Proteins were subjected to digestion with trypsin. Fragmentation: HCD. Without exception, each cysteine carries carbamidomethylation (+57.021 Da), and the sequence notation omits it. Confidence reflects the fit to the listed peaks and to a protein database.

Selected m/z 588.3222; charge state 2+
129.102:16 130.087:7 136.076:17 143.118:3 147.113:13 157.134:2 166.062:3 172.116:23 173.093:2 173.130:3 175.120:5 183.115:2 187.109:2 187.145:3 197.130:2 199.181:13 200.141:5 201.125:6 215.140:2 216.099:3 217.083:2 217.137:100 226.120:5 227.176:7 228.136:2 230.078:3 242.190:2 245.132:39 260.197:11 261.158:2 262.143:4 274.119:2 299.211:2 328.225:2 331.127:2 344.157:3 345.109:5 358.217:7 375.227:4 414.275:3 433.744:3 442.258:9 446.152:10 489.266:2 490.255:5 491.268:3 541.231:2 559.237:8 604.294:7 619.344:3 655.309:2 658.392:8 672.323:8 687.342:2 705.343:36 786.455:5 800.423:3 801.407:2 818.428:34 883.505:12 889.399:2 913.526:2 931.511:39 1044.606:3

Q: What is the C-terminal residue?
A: Lysine, symbol K.

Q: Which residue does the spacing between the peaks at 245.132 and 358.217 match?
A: The observed gap, 113.085, agrees with the residue mass of leucine or isoleucine (L/I), 113.084.

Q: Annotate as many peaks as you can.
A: 147.113: y1 +K | 260.197: y2 +I | 375.227: y3 +D | 490.255: y4 +D | 604.294: y5 +N | 705.343: y6 +T | 818.428: y7 +I | 931.511: y8 +I | 1044.606: y9 +I | 245.132: b2 +MI | 358.217: b3 +I | 129.102: y1-H2O | 130.087: y1-NH3 | 800.423: y7-H2O | 217.137: a2 | 187.145: int(IT-CO) | 197.130: int(IT-H2O) | 199.181: int(II-CO) | 215.140: int(IT) | 216.099: int(TN) | 227.176: int(II) | 230.078: int(ND) | 328.225: int(IIT) | 331.127: int(TND) | 446.152: int(TNDD)

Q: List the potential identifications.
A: MIIITNDDIK (0.99)

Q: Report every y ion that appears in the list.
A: y1, y2, y3, y4, y5, y6, y7, y8 and y9.

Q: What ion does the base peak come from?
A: The peak at m/z 217.137 belongs to a2, i.e. the first 2 residues (MI), charge 1+, minus CO.

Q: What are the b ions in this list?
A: b2 and b3.

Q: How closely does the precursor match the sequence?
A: m/z (calc) = 588.3207; error = +2.6 ppm.